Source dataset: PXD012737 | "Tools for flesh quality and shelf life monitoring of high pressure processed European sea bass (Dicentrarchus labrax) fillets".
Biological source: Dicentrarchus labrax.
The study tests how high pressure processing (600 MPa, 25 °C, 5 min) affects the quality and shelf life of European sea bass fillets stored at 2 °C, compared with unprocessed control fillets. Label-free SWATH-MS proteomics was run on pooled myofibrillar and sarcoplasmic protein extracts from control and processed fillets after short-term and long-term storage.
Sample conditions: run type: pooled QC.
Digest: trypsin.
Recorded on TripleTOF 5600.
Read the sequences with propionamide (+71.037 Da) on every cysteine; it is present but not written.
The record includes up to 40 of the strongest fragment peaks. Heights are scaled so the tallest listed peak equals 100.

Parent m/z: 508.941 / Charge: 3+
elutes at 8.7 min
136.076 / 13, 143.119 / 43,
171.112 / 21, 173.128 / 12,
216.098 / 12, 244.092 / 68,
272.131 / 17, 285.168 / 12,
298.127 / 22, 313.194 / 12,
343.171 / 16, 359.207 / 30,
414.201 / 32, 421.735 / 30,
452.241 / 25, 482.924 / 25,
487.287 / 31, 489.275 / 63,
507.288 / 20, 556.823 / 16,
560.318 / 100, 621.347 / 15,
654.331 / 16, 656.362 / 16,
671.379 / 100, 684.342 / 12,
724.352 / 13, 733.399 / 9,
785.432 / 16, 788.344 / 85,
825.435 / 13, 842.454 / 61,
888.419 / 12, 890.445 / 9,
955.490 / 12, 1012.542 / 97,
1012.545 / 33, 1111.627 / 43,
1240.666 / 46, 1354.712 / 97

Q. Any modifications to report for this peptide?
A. Negative.

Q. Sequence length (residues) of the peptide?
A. Length: 15 residues.

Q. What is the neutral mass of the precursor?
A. Result 1523.801 Da; calc: (m/z − 1.00728) × 3.

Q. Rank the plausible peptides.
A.
1) AVNEVGIGNPSKPSR (prob. 99%)

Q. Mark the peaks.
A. {"143.119": "a2", "171.112": "b2", "359.207": "y3", "414.201": "b4", "421.735": "y8²⁺", "452.241": "y13³⁺", "671.379": "y6", "785.432": "y7", "825.435": "y8-NH3", "842.454": "y8", "1012.545": "y10", "1111.627": "y11", "1240.666": "y12", "1354.712": "y13"}